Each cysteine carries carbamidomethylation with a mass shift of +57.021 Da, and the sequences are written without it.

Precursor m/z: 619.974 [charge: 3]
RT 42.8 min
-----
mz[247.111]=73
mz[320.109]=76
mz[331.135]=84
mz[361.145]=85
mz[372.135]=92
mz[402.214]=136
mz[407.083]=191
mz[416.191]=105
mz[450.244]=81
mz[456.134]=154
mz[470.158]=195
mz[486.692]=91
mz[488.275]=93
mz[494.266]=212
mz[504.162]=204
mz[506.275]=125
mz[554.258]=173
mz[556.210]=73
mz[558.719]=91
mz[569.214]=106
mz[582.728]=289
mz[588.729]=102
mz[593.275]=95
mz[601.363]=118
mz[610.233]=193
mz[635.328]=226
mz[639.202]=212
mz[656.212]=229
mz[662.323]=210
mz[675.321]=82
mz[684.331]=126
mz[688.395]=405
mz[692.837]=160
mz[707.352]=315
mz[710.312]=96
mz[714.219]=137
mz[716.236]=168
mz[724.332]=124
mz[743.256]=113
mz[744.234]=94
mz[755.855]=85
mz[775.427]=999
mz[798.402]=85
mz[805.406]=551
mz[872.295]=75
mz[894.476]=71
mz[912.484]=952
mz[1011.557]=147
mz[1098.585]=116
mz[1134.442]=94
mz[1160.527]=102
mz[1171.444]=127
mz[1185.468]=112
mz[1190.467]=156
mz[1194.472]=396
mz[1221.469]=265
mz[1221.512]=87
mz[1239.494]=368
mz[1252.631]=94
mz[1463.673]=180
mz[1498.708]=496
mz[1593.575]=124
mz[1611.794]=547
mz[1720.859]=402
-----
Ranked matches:
* M[+15.9949]VLNDGNSVHSSIEALR (prob. 99%)
Calculated mass: 1856.9051 Da
Intensity explained: 38%
Bonds covered: 11 of 16
Source protein: Uncharacterized LOC116054692 (LOC116054692, A0A8C9Y2M6)
Residues whose order the peaks leave open: M1-V2, G6-N7, E14-R17
Ion assignments: 247.11 = b2 | 488.28 = y4 | 506.28 = y9 2+ | 601.36 = y5 | 635.33 = y12 2+ | 684.33 = y13-NH3 2+ | 688.40 = y6 | 692.84 = y13 2+ | 775.43 = y7 | 894.48 = y8-H2O | 912.48 = y8 | 1011.56 = y9 | 1098.59 = y10 | 1252.63 = y12-NH3 | 1498.71 = y14 | 1611.79 = y15

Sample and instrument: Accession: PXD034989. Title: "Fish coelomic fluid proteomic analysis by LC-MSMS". Proteolysis was carried out with trypsin. Acquired on timsTOF Pro.